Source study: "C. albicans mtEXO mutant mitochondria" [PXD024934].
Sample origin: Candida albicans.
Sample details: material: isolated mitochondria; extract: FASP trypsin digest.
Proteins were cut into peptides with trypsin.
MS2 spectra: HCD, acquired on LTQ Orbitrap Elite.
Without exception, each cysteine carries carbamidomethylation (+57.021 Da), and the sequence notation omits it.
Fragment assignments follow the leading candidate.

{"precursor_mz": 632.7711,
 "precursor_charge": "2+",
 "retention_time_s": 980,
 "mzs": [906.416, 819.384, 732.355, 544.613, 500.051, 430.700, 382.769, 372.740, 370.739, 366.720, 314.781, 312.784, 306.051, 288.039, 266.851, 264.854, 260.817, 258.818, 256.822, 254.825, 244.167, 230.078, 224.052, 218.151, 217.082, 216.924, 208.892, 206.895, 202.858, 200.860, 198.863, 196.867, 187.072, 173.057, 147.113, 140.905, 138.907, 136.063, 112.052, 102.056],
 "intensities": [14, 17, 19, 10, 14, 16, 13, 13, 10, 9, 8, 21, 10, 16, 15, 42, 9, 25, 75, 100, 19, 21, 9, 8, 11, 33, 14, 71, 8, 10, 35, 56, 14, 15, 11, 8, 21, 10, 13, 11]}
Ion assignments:
m/z 147.113: y1
m/z 244.167: y2
m/z 732.355: y7
m/z 819.384: y8
m/z 906.416: y9
m/z 173.057: b2
m/z 230.078: b3
m/z 102.056: imm(E)
Candidate: DGGESSGSSEQPK
Estimated probability: 90%
Other contenders: nothing close
PTMs: none | Calculated mass: 1263.5215 Da | Mass error: +4.9 ppm | Explained intensity: 15% | Backbone bonds with an ion: 7 of 12 | Species: Candida albicans | Measured neutral mass: 1263.528 Da